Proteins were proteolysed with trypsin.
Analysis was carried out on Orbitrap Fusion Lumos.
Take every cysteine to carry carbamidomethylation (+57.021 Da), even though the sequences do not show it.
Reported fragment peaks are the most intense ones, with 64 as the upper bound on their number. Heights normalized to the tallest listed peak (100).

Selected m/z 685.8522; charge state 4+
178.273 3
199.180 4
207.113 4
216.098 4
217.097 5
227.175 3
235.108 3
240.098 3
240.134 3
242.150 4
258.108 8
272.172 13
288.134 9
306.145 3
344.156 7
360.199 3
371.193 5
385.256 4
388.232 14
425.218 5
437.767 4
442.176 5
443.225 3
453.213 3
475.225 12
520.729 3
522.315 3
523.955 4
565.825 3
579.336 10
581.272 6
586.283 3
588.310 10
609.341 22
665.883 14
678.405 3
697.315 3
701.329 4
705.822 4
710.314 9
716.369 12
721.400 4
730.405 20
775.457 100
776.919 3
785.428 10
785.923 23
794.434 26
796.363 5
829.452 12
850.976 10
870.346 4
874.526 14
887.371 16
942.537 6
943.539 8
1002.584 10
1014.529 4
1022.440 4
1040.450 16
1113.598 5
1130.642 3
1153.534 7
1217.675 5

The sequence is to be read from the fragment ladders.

Precursor record: m/z 685.8522 | charge 4+ | neutral mass 2739.380 Da.

y series, read from the C-terminus, beginning at water plus a proton (19.018):
y2 272.172: +253.154 = a gap that may be P + R (this step gives no order)
y3 385.256: +113.084 = L/I
y4 522.315: +137.059 = H
y5 579.336: +57.021 = G
y6 678.405: +99.069 = V
y7 775.457: +97.052 = P
y8 874.526: +99.069 = V
y9 1002.584: +128.058 = Q
y10 1130.642: +128.058 = Q
y11 1217.675: +87.033 = S
Subtract the last y ion from the whole peptide (MH+): 1522.71 = a gap, left open

Here is the b series, read from the N-terminus and starting from a proton (1.007):
b2 235.108: +234.101 = a gap that may be A + Y, or F + S, or H + P (this step gives no order)
b3 306.145: +71.037 = A
b4 453.213: +147.068 = F
b5 581.272: +128.059 = Q
b6 710.314: +129.042 = E
b7 870.346: +160.032 = C(+57.02)
b ion 1040.450: +170.104 = a gap that may be A + V, or G + L/I (this step gives no order)
b ion 1153.534: +113.084 = L/I

From b 1153.534, y 1217.675 and the neutral mass: 370.19 = a gap, left open

Reading, N- to C-terminus: [gap 234.101]AFQEC[gap 170.104]L[gap 370.19]SQQVPVGHL[gap 253.154] (unresolved stretches are given as masses). Mass does not tell L from I, so L stands for either.

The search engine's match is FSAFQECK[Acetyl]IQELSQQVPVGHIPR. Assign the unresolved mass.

234.101 = FS (calculated 234.100)
170.104 = K[Acetyl] (calculated 170.106)
370.19 = QEL (calculated 370.185)
253.154 = PR (calculated 253.154)
Total: 2739.380 Da calculated, 2739.380 Da from the precursor.

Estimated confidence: probable
Annotation: a2 (207.113), internal SQ (216.098), b2-H2O (217.097), b2 (235.108), internal QE-H2O (240.098), internal IQ (242.150), internal QE (258.108), y2 (272.172), b3-H2O (288.134), b3 (306.145), internal SQQ (344.156), internal IQE (371.193), y3 (385.256), y7(2+) (388.232), a4 (425.218), y8(2+) (437.767), internal SQQV (443.225), b4 (453.213), b8(2+) (520.729), y4 (522.315), y10(2+) (565.825), y5 (579.336), b5 (581.272), y11(2+) (609.341), y12(2+) (665.883), y6 (678.405), b11-NH3(2+) (697.315), b11(2+) (705.822), b6 (710.314), y13-H2O(2+) (721.400), y13(2+) (730.405), y7 (775.457), y14-H2O(2+) (785.428), y14-NH3(2+) (785.923), y14(2+) (794.434), y15(2+) (850.976), b7 (870.346), y8 (874.526), y9 (1002.584), b8-H2O (1022.440), b8 (1040.450), y10 (1130.642), b9 (1153.534), y11 (1217.675)